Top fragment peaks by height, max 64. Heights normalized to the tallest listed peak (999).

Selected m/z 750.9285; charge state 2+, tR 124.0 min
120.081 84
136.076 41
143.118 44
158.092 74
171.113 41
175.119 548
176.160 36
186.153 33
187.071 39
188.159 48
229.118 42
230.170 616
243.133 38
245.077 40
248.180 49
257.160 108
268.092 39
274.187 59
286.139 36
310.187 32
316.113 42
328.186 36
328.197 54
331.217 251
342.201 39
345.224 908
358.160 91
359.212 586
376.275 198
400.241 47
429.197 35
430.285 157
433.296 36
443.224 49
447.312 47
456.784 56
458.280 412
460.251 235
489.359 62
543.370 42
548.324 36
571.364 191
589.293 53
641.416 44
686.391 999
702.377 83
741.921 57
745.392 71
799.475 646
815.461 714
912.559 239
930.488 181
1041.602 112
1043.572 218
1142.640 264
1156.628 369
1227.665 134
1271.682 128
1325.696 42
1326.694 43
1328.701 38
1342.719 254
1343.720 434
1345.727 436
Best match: [+229.1629]-EVIDLLEDAVR [very high]
Monoisotopic mass: 1499.8398 Da | Mass error: +1.8 ppm | Bonds covered: 10 of 10 | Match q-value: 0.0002 | Source protein: Guanine nucleotide-releasing factor 2 (C3G, O77086) | Protein's organism: Drosophila melanogaster | Observed mass: 1499.842 Da | Order not fixed by the main ion series: none
Assigned peaks: 143.118 internal AV-CO, 158.092 y1-NH3, 171.113 internal AV, 175.119 y1, 187.071 internal DA, 229.118 internal ID, 230.170 whole tag, 243.133 internal LE, 245.077 internal ED, 257.160 y2-NH3, 274.187 y2, 286.139 internal DAV, 316.113 internal EDA, 328.186 internal VID, 328.197 y3-NH3, 331.217 a1, 342.201 internal IDL, 345.224 y3, 358.160 internal LED, 359.212 b1, 429.197 internal LEDA, 430.285 a2, 443.224 y4-NH3, 458.280 b2, 460.251 y4, 543.370 a3, 571.364 b3, 589.293 y5, 686.391 b4, 702.377 y6, 741.921 prec-H2O++, 799.475 b5, 815.461 y7, 912.559 b6, 930.488 y8, 1041.602 b7, 1043.572 y9, 1142.640 y10, 1156.628 b8, 1227.665 b9

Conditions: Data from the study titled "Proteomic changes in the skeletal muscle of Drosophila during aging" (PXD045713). The sample under study is from Drosophila melanogaster. Digestion of the proteins employed trypsin. Note that the data were acquired on Orbitrap Fusion with HCD fragmentation.